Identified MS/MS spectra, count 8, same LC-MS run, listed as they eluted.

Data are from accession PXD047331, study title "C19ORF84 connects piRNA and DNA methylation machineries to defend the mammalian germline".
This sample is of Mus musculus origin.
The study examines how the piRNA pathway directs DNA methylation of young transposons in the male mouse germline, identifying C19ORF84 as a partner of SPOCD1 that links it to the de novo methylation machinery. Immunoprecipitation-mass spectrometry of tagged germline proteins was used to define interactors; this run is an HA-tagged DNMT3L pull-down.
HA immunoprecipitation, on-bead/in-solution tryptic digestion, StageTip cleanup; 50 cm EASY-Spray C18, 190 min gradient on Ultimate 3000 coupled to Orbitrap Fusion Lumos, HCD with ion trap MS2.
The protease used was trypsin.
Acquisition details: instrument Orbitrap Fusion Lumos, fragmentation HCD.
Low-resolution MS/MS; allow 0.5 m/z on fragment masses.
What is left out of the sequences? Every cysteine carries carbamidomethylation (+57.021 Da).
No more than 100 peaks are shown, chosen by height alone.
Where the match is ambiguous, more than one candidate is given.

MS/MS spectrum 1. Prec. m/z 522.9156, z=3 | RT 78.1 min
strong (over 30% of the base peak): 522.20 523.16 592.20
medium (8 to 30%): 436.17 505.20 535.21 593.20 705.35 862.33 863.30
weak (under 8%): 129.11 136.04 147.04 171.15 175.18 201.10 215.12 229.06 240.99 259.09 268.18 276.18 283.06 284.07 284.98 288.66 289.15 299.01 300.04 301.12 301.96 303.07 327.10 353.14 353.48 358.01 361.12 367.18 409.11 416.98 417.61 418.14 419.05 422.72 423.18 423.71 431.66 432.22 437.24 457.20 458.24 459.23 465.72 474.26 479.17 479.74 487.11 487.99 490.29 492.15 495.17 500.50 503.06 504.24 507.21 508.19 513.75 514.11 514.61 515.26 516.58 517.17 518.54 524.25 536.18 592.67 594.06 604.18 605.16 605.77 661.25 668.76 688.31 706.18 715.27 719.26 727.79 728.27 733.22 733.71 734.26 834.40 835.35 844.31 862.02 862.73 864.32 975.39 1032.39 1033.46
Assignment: GRQDFEELGVCTR, almost certain, 99%
Order taken from the database: G1-D4, T12-R13
Marked peaks: 276.18 is y2+, 353.14 is y6++, 419.05 is y3-NH3+, 431.66 is b7++, 436.17 is y3+, 437.24 is y3+ M+1, 457.20 is b4+, 535.21 is y4+, 536.18 is y4+ M+1, 592.20 is y5+, 604.18 is b5+, 605.16 is b5+ M+1, 705.35 is y6+, 706.18 is y6+ M+1, 733.22 is b6+, 834.40 is y7+, 835.35 is y7+ M+1, 862.33 is b7+, 975.39 is b8+, 1032.39 is b9+, 1033.46 is b9+ M+1

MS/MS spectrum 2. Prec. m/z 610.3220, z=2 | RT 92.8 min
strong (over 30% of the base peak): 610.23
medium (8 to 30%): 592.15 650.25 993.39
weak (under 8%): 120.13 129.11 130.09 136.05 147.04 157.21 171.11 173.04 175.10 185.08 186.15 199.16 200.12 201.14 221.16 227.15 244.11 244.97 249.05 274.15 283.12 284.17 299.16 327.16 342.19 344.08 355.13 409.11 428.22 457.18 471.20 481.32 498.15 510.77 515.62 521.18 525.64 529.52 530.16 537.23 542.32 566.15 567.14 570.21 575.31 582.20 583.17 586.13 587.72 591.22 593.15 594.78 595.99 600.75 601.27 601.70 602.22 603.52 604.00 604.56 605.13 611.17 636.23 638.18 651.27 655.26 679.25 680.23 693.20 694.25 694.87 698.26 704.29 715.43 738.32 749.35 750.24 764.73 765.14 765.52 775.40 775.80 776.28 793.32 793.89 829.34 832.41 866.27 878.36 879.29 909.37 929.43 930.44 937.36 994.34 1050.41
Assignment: LLDEVIQSM[Oxidation]R, almost certain, 99%
Order taken from the database: S8-M9
Marked peaks: 175.10 is y1+, 199.16 is a2+, 227.15 is b2+, 342.19 is b3+, 409.11 is y3+, 471.20 is b4+, 537.23 is y4+, 570.21 is b5+, 601.27 is precursor-H2O++, 650.25 is y5+, 651.27 is y5+ M+1, 749.35 is y6+, 750.24 is y6+ M+1, 878.36 is y7+, 879.29 is y7+ M+1, 993.39 is y8+, 994.34 is y8+ M+1

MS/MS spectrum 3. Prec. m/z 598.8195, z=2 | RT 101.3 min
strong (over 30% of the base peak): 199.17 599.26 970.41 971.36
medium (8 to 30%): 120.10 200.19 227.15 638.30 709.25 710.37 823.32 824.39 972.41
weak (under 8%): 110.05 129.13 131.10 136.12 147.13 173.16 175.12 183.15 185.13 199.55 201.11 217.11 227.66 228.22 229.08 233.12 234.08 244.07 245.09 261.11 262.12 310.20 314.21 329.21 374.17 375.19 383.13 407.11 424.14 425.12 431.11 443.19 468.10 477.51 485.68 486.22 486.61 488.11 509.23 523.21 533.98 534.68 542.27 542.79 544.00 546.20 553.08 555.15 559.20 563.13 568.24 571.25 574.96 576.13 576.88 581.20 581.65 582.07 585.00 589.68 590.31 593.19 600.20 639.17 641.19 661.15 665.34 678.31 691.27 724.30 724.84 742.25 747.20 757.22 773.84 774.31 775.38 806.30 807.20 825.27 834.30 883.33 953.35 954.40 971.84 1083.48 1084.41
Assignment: LLFNADVNYK, almost certain, 99%
Order taken from the database: none
Marked peaks: 120.10 is F immonium, 147.13 is y1+, 199.17 is a2+, 227.15 is b2+, 310.20 is y2+, 374.17 is b3+, 407.11 is y3-NH3+, 424.14 is y3+, 425.12 is y3+ M+1, 523.21 is y4+, 559.20 is b5+, 638.30 is y5+, 639.17 is y5+ M+1, 691.27 is y6-H2O+, 709.25 is y6+, 710.37 is y6+ M+1, 806.30 is y7-NH3+, 823.32 is y7+, 824.39 is y7+ M+1, 953.35 is y8-NH3+, 970.41 is y8+, 971.36 is y8+ M+1, 1083.48 is y9+, 1084.41 is y9+ M+1

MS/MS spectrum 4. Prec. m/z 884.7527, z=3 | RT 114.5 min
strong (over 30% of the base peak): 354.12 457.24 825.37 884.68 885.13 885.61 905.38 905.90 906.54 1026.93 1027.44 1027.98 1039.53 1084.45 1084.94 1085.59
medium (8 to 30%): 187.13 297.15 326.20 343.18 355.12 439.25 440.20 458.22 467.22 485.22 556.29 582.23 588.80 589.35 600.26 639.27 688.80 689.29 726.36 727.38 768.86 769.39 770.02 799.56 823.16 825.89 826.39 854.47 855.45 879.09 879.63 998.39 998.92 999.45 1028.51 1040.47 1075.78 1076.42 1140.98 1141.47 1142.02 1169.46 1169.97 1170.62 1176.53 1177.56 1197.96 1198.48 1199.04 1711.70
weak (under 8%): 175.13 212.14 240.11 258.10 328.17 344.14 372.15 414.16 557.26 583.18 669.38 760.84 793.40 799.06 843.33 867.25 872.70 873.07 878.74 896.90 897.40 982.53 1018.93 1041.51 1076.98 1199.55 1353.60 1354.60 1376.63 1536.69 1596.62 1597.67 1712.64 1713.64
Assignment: EGAGGLDGWCLCSLHGQQGIVPANR, almost certain, 99%
Order taken from the database: E1-G2, S13-L14, P22-N24
Marked peaks: 175.13 is y1+, 187.13 is b2+, 240.11 is b3-H2O+, 258.10 is b3+, 297.15 is b4-H2O+, 343.18 is y3-NH3+, 354.12 is b5-H2O+, 355.12 is b5-H2O+ M+1, 372.15 is b5+, 439.25 is y4-H2O+, 457.24 is y4+, 458.22 is y4+ M+1, 467.22 is b6-H2O+, 485.22 is b6+, 556.29 is y5+, 557.26 is y5+ M+1, 582.23 is b7-H2O+, 583.18 is b7-H2O+ M+1, 588.80 is y11++, 600.26 is b7+, 669.38 is y6+, 689.29 is y13++, 726.36 is y7+, 727.38 is y7+ M+1, 768.86 is y14++, 825.89 is y15++, 843.33 is b9+, 854.47 is y8+, 855.45 is y8+ M+1, 879.09 is precursor-H2O+++, 905.90 is y16++, 982.53 is y9+, 998.92 is y17++, 1027.44 is y18++, 1039.53 is y10+, 1040.47 is y10+ M+1, 1084.94 is y19++, 1141.47 is y20++, 1169.97 is y21++, 1176.53 is y11+, 1177.56 is y11+ M+1, 1198.48 is y22++, 1376.63 is y13+, 1536.69 is y14+

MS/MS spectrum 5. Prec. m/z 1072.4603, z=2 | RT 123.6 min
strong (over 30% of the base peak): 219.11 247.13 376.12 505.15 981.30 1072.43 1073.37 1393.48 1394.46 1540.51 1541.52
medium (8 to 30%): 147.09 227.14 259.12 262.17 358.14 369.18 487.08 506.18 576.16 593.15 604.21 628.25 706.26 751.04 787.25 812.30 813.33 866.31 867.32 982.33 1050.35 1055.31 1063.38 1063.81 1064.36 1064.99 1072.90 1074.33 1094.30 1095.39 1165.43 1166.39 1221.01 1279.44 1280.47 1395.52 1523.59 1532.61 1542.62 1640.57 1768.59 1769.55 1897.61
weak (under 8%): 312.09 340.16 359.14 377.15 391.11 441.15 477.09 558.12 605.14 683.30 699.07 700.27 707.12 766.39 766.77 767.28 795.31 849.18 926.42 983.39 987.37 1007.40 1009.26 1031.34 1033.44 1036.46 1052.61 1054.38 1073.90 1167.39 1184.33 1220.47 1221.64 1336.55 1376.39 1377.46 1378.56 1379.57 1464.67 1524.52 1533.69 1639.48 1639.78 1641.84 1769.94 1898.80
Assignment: M[Oxidation]VEEVFNNAIDCLSDEDK, almost certain, 99%
Order taken from the database: M1-V2
Marked peaks: 147.09 is y1+, 219.11 is a2+, 247.13 is b2+, 262.17 is y2+, 358.14 is b3-H2O+, 376.12 is b3+, 377.15 is b3+ M+1, 391.11 is y3+, 477.09 is a4+, 487.08 is b4-H2O+, 505.15 is b4+, 506.18 is y4+, 576.16 is y5-NH3+ or a5+, 593.15 is y5+, 604.21 is b5+, 605.14 is b5+ M+1, 706.26 is y6+, 707.12 is y6+ M+1, 866.31 is y7+, 867.32 is y7+ M+1, 981.30 is y8+, 982.33 is y8+ M+1, 1033.44 is b9-NH3+, 1050.35 is b9+, 1063.38 is precursor-H2O++, 1094.30 is y9+, 1095.39 is y9+ M+1, 1165.43 is y10+, 1166.39 is y10+ M+1, 1279.44 is y11+, 1280.47 is y11+ M+1, 1393.48 is y12+, 1394.46 is y12+ M+1, 1523.59 is y13-NH3+ or a13+, 1540.51 is y13+, 1541.52 is y13+ M+1, 1639.78 is y14+, 1768.59 is y15+, 1769.55 is y15+ M+1, 1897.61 is y16+, 1898.80 is y16+ M+1

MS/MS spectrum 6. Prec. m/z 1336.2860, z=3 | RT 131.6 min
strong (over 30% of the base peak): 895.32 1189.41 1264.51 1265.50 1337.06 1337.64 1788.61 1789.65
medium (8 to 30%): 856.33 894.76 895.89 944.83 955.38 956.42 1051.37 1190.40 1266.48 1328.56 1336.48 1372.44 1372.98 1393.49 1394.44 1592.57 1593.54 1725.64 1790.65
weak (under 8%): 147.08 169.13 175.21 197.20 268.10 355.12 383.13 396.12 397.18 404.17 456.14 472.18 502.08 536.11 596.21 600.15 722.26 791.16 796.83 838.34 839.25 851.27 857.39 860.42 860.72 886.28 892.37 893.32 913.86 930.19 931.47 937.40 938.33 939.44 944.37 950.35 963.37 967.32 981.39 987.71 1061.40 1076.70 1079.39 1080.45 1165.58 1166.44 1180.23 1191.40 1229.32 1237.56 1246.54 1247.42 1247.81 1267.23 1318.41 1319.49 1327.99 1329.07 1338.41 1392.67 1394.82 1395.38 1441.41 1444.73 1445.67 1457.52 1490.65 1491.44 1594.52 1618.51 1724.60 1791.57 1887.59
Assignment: VPAEPLDDLEGQPEQTGTLEVPVAQGM[Oxidation]PEATEQDEDR, almost certain, 99%
Order taken from the database: V1-P2, P5-D7, D8-L9, G11-Q12, P13-E14, Q15-E20, P22-V23, A24-Q25, G26-M27, P28-E29, E32-R37
Marked peaks: 169.13 is a2+, 197.20 is b2+, 268.10 is b3+, 396.12 is y6++, 397.18 is b4+, 722.26 is b7+, 791.16 is y6+, 796.83 is y14++, 892.37 is y7+, 895.32 is y16++, 944.37 is y17++, 950.35 is b9+, 963.37 is y8+, 1051.37 is b20-H2O++ or a10+, 1061.40 is b10-H2O+, 1079.39 is b10+, 1080.45 is b10+ M+1, 1189.41 is y10+, 1190.40 is y10+ M+1, 1246.54 is b12-H2O+, 1264.51 is b12+, 1265.50 is b12+ M+1, 1318.41 is y11-H2O+, 1372.44 is y25++, 1393.49 is y12+, 1394.44 is y12+ M+1, 1490.65 is b14+, 1592.57 is y14+, 1593.54 is y14+ M+1, 1788.61 is y16+, 1789.65 is y16+ M+1

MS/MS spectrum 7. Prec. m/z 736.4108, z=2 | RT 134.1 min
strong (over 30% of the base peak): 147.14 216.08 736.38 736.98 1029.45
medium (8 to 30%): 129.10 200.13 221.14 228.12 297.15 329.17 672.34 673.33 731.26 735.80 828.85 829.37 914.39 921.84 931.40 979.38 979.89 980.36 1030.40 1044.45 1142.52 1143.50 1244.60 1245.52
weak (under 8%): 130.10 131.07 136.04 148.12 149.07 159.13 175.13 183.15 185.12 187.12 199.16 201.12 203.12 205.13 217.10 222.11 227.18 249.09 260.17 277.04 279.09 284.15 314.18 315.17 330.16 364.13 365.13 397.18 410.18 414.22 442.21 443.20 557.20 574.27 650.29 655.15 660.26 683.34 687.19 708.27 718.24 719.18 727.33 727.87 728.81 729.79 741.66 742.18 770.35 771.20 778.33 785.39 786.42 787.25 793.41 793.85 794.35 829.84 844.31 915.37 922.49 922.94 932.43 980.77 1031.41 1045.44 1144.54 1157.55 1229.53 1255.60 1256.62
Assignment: NLSILSLAENEIR, highly likely, 90%; or TNLLDELPESVLK with an M+1 precursor, less likely, 5%
Order taken from the database: N1-L2, E9-I12
Marked peaks under the best match: 175.13 is y1+, 200.13 is a2+, 228.12 is b2+, 297.15 is b3-H2O+, 315.17 is b3+, 410.18 is b4-H2O+, 660.26 is y5+, 727.33 is precursor-H2O++, 731.26 is y6+, 844.31 is y7+, 914.39 is y8-NH3+, 915.37 is y8-NH3+ M+1, 931.40 is y8+, 932.43 is y8+ M+1, 1044.45 is y9+, 1045.44 is y9+ M+1, 1157.55 is y10+, 1244.60 is y11+, 1245.52 is y11+ M+1

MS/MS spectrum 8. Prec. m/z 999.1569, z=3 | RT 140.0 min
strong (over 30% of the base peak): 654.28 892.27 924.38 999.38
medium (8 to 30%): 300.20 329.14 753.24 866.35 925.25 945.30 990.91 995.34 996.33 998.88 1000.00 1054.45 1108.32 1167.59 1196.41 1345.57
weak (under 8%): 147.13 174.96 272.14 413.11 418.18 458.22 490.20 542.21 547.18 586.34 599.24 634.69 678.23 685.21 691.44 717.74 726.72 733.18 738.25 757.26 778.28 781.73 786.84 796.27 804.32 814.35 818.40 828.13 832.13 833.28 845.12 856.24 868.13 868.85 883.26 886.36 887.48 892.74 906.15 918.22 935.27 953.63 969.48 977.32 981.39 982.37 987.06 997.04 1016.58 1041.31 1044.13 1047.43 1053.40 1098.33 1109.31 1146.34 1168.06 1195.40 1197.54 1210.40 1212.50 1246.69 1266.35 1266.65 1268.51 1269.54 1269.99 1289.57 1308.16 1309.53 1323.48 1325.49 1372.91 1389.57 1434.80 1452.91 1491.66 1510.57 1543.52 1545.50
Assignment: WIIPQSATISNGLAGYGASLAGTDECSQK, highly likely, 90%
Order taken from the database: W1-I2, P4-A7, T8-G12, L13-A14, G15-Y16, G22-Q28
Marked peaks: 147.13 is y1+, 272.14 is a2+, 300.20 is b2+, 413.11 is b3+, 717.74 is b14-H2O++, 726.72 is b14++, 778.28 is b7-H2O+, 796.27 is b7+, 924.38 is y8+, 925.25 is y8+ M+1, 977.32 is y9-H2O+, 995.34 is y9+, 996.33 is y9+ M+1, 1108.32 is y10+, 1109.31 is y10+ M+1, 1195.40 is y11+, 1266.65 is y12+, 1268.51 is b12+, 1323.48 is y13+, 1434.80 is b14-H2O+, 1452.91 is b14+, 1543.52 is y15+